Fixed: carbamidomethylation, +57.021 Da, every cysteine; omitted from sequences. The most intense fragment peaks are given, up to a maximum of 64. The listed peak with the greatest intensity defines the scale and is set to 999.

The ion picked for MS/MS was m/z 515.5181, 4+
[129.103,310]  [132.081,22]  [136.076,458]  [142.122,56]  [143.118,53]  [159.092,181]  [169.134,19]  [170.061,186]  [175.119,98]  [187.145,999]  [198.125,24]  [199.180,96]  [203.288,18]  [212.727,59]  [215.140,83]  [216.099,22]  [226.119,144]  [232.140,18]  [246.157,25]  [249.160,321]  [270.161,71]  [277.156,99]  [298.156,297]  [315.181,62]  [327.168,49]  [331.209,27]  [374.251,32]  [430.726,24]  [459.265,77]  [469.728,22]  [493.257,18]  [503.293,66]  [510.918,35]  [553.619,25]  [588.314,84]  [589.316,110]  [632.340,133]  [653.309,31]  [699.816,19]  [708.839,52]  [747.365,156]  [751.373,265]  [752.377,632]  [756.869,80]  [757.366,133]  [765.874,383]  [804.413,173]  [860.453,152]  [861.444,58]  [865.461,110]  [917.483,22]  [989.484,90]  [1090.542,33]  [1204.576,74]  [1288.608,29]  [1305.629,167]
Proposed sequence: TIWKPQTNTELDEEKAR (0.99)
Modified residues: none
Formula: C89H143N25O31
Calculated monoisotopic mass: 2058.0382 Da
Mass error: +2.5 ppm
Bonds covered: 14 of 16
Stretches of unproven order: T1-I2, P5-Q6
Identified fragments:
[129.103,310](unassigned)  [132.081,22](unassigned)  [136.076,458](unassigned)  [142.122,56](unassigned)  [143.118,53](unassigned)  [159.092,181](W immonium)  [169.134,19](unassigned)  [170.061,186](unassigned)  [175.119,98](y1+)  [187.145,999](a2+)  [198.125,24](internal PQ-CO)  [199.180,96](unassigned)  [203.288,18](unassigned)  [212.727,59](unassigned)  [215.140,83](b2+)  [216.099,22](internal TN)  [226.119,144](internal PQ)  [232.140,18](unassigned)  [246.157,25](y2+)  [249.160,321](unassigned)  [270.161,71](unassigned)  [277.156,99](unassigned)  [298.156,297](unassigned)  [315.181,62](internal WK)  [327.168,49](internal PQT)  [331.209,27](unassigned)  [374.251,32](y3+)  [430.726,24](y7++)  [459.265,77](unassigned)  [469.728,22](unassigned)  [493.257,18](unassigned)  [503.293,66](y4+)  [510.918,35](y13+++)  [553.619,25](y14+++)  [588.314,84](unassigned)  [589.316,110](unassigned)  [632.340,133](y5+)  [653.309,31](y11++)  [699.816,19](unassigned)  [708.839,52](y12-NH3++)  [747.365,156](y6+)  [751.373,265](unassigned)  [752.377,632](unassigned)  [756.869,80](y13-H2O++)  [757.366,133](y13-NH3++)  [765.874,383](y13++)  [804.413,173](unassigned)  [860.453,152](y7+)  [861.444,58](unassigned)  [865.461,110](unassigned)  [917.483,22](unassigned)  [989.484,90](y8+)  [1090.542,33](y9+)  [1204.576,74](y10+)  [1288.608,29](y11-NH3+)  [1305.629,167](y11+)

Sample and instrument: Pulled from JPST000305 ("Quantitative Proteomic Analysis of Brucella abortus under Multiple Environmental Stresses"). The origin of the sample is Brucella abortus. Recorded for this sample: strain: 104-M; material: cells. The digesting enzyme was trypsin. Data acquired on Q Exactive.